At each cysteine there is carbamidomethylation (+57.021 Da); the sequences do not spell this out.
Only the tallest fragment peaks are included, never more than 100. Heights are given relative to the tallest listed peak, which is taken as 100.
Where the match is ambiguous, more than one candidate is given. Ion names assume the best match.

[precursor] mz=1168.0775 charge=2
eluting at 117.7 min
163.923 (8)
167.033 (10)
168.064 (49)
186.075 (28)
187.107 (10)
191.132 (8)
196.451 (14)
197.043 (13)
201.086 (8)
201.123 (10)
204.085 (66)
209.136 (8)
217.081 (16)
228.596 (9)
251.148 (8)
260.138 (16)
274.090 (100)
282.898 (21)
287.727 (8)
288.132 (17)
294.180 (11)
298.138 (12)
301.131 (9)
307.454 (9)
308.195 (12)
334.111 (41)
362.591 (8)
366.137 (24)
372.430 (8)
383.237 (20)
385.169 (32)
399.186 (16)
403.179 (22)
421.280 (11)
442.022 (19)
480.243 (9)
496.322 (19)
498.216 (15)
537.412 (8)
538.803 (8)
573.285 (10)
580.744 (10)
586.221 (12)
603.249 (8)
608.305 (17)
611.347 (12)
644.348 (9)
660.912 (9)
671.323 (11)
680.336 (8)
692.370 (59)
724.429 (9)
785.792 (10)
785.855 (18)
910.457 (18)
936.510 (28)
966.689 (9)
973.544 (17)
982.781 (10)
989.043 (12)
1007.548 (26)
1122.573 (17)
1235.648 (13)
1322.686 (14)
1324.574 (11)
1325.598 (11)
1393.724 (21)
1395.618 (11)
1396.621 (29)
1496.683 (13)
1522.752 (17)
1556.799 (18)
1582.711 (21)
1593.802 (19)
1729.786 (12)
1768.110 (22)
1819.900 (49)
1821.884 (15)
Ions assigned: 217.08 b2 | 298.14 b3-H2O | 383.24 y3 | 385.17 b4-H2O | 403.18 b4 | 496.32 y4 | 498.22 int(PEAEA) | 611.35 y5 | 724.43 y6 | 910.46 y17^2 | 936.51 y8 | 1007.55 y9 | 1122.57 y10 | 1235.65 y11 | 1322.69 y12 | 1393.72 y13 | 1522.75 y14 | 1593.80 y15 | 1819.90 y17
Assignment: TDVSLPEAEASLDAPDIDIHVK
ID confidence: fairly high, 90%
Formula: C101H163N25O38
Calculated mass: 2334.1591 Da
Precursor error: -8.0 ppm
Bond coverage: 15 of 21
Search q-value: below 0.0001
Source protein: AHNAK nucleoprotein (AHNAK, A0A671VWS5)
Stretches of unproven order: T1-D2, V3-S4, P6-E7, P15-D16, H20-K22

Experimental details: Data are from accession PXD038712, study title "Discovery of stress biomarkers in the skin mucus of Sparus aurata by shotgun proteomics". The sample under study is from Sparus aurata. Recorded for this sample: material: skin mucus; treatment: hypoxia. Protease: trypsin. Mass spectrometer: Q Exactive.